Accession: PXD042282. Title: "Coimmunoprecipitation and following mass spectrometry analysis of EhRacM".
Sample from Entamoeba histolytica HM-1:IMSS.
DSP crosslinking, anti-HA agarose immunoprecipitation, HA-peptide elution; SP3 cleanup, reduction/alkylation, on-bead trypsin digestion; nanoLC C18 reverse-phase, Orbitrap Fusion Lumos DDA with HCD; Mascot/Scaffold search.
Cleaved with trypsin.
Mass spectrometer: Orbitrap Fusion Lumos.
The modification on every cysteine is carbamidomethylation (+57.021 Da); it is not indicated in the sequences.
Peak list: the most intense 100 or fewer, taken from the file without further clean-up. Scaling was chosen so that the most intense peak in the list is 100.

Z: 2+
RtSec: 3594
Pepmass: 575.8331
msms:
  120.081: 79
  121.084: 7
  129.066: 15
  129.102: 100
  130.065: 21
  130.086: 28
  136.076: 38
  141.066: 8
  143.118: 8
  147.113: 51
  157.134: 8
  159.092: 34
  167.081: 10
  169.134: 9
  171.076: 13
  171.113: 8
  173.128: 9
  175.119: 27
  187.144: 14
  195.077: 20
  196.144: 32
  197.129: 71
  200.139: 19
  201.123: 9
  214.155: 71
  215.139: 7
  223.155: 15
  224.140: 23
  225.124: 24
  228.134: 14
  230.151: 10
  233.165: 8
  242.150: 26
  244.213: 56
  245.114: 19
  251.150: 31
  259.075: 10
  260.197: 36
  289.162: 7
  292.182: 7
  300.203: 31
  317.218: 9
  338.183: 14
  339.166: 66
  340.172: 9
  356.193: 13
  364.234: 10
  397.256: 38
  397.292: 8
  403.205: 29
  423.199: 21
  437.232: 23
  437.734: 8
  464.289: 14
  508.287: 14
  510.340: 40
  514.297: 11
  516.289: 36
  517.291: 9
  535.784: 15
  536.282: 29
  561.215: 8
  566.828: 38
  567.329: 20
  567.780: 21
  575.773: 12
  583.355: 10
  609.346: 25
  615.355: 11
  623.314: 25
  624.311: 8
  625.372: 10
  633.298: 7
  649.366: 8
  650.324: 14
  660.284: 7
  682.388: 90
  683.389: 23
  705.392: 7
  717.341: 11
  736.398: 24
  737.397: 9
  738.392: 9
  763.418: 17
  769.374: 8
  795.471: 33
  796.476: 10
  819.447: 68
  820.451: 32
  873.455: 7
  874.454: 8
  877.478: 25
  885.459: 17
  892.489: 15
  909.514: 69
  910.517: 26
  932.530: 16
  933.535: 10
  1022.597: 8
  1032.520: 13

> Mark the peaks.
147.11 = y1+, 260.20 = y2+, 397.26 = y3+, 510.34 = y4+, 625.37 = y5+, 682.39 = y6+, 795.47 = y7+, 909.51 = y8+, 1022.60 = y9+, 242.15 = b2+, 356.19 = b3+, 129.10 = y1-H2O+, 130.09 = y1-NH3+, 892.49 = y8-NH3+, 224.14 = b2-H2O+, 225.12 = b2-NH3+, 338.18 = b3-H2O+, 339.17 = b3-NH3+, 508.29 = b5-H2O+, 623.31 = b6-H2O+, 736.40 = b7-H2O+, 873.46 = b8-H2O+, 437.23 = b8-H2O++, 214.16 = a2+, 566.83 = p-H2O++, 364.23 = int(IHL), 423.20 = int(GDIH), 340.17 = b3-NH3+ iso1, 437.73 = b8-H2O++ iso1, 567.33 = p-H2O++ iso1, 683.39 = y6+ iso1, 737.40 = b7-H2O+ iso1, 796.48 = y7+ iso1, 874.45 = b8-H2O+ iso1, 910.52 = y8+ iso1

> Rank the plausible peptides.
QLNLGDIHLK
Est. probability: 0.99

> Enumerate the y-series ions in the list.
y1, y2, y3, y4, y5, y6, y7, y8 and y9.

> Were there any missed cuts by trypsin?
The peptide contains none.

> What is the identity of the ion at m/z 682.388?
The peak at m/z 682.388 is assigned to y6+, which represents the last 6 residues (GDIHLK), charge 1+.